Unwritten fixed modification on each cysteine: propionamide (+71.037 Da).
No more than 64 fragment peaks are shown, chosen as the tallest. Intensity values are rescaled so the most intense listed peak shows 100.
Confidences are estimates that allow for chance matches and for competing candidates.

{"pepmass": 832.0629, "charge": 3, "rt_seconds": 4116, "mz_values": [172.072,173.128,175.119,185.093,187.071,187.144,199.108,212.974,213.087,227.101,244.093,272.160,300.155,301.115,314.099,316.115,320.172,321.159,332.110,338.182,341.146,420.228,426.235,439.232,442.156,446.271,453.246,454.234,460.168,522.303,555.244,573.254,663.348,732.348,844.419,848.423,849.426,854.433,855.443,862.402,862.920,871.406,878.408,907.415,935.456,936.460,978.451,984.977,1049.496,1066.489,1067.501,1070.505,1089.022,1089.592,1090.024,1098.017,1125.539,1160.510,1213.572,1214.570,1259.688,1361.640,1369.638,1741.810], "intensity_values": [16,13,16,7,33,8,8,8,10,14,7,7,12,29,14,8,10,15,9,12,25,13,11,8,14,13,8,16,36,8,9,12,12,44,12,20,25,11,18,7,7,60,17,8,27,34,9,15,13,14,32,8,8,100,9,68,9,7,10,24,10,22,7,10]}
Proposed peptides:
#1 DAIPENLPPLTADFAEDKDVCK + a sodium ion in place of a proton (+21.982 Da) (site open) 90%
Source protein: Albumin (ALB, P02769) | Residues: 319-340 | Taxon: Bos taurus | Observed mass: 2493.167 Da
Assignments:
mz,ion
187.071,b2
272.160,a3
300.155,b3
316.115,int(AED)
321.159,y2
341.146,int(PEN)
420.228,y3
663.348,y5
732.348,y19+++
862.402,y15-H2O++
871.406,y15++
907.415,y7
978.451,y8
984.977,y17++
1049.496,y18++
1089.022,y19-H2O++
1098.017,y19++
1125.539,y9
1741.810,y15

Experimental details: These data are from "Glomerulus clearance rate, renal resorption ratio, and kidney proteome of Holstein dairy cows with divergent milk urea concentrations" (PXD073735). Sample from Bos taurus. Sample details: strain: German Holstein; material: kidney cortex and medulla; medium: total mixed ration, 15% crude protein. Digestion of the proteins employed trypsin. MS/MS acquired on Q Exactive HF.